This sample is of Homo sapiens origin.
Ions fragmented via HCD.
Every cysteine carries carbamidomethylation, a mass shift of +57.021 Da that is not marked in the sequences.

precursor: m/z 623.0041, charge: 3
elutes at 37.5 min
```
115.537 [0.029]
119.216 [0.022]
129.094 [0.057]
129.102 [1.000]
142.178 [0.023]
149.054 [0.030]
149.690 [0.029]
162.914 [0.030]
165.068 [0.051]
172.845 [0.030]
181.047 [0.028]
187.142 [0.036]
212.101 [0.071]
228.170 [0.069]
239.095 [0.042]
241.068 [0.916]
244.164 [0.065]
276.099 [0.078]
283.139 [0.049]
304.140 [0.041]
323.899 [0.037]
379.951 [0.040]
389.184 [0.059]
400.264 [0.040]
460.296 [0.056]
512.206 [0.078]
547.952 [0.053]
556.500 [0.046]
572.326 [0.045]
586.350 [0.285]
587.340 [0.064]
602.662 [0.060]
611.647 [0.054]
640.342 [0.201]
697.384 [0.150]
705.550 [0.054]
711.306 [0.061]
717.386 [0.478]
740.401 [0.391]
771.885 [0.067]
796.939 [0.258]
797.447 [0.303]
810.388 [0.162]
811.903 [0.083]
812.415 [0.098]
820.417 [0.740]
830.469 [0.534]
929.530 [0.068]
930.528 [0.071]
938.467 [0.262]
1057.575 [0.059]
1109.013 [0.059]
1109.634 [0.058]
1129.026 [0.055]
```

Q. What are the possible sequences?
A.
1) VKPNANDAQVLMWRPK | 99%

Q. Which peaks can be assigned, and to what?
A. 129.102 -> y(1)-H2O, 820.417 -> y(14)++, 830.469 -> y(6), 717.386 -> y(5), 586.350 -> y(4), 938.467 -> b(9), 812.415 -> b(14)++, 811.903 -> y(14)-NH3++, 512.206 -> internal PNAND, 930.528 -> y(7) 13C, 228.170 -> b(2), 929.530 -> y(7), 771.885 -> y(13)++, 244.164 -> y(2), 1057.575 -> y(8), 283.139 -> internal PNA, 400.264 -> y(3)